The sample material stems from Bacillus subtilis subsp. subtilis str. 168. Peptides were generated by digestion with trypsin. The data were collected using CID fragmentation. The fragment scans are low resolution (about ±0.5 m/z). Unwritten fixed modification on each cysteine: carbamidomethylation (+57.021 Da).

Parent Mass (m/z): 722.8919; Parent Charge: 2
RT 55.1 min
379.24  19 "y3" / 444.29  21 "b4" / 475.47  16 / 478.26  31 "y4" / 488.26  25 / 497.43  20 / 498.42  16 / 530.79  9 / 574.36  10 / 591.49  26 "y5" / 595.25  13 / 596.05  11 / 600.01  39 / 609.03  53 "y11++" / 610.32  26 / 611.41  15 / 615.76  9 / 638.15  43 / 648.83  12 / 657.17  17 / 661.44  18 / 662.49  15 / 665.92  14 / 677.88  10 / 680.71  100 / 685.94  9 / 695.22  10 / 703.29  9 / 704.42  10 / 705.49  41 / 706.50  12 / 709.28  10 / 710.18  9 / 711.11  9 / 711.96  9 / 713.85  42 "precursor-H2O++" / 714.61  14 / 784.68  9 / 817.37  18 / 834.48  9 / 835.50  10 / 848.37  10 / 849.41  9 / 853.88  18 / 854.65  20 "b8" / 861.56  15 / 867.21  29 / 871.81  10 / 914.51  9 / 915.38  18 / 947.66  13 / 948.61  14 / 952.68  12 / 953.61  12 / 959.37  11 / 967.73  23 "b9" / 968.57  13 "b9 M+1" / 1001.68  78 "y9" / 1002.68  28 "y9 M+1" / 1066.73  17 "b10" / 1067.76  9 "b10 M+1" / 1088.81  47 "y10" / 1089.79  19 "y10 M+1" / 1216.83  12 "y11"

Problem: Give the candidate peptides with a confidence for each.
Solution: DIQSPELAIVFGR (99%)

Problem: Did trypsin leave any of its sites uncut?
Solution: No missed sites.

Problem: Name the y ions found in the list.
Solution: y3, y4, y5, y9, y10 and y11.

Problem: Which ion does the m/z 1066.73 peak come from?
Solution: The m/z 1066.73 peak is b10, meaning the first 10 residues (DIQSPELAIV), charge 1+.